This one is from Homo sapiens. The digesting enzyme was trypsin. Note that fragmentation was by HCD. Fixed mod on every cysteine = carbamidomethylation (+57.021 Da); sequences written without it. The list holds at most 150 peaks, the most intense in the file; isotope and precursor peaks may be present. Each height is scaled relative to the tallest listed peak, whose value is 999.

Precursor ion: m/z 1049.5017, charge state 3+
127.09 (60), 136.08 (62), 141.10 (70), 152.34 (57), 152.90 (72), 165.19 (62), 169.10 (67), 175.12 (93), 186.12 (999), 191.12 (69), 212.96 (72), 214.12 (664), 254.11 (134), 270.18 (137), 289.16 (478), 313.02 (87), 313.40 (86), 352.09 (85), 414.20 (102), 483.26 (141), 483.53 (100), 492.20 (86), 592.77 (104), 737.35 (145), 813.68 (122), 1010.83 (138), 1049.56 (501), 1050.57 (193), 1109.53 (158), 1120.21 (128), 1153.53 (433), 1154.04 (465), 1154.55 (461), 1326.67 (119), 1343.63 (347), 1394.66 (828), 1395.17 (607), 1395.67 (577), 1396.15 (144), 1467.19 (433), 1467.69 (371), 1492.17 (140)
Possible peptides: {"NVGSPSANIPEHWHYISFGLSDLYGDNR picked at isotope +1": "90%"}
Theoretical neutral mass: 3144.4690 Da | Explained intensity: 60% | Backbone bonds with an ion: 8 of 27 | Taxon: Homo sapiens | Order not shown by the fragments: N1-V2, G3-S4, P5-I9, P10-I16, S17-F18, G19-D22, L23-D26
Marked peaks:
| m/z | ion |
|---|---|
| 186.12 | a2 |
| 1394.66 | y24(2+) |
| 214.12 | b2 |
| 1395.17 | y24(2+)+i |
| 1395.67 | y24(2+)+2i |
| 289.16 | y2 |
| 1154.04 | y19(2+)+i |
| 1153.53 | y19(2+) |
| 1343.63 | y12 |
| 1109.53 | y10 |
| 737.35 | y6 |
| 483.26 | internal PSANI |
| 254.11 | b3-NH3 |
| 175.12 | y1 |
| 136.08 | Imm-Y |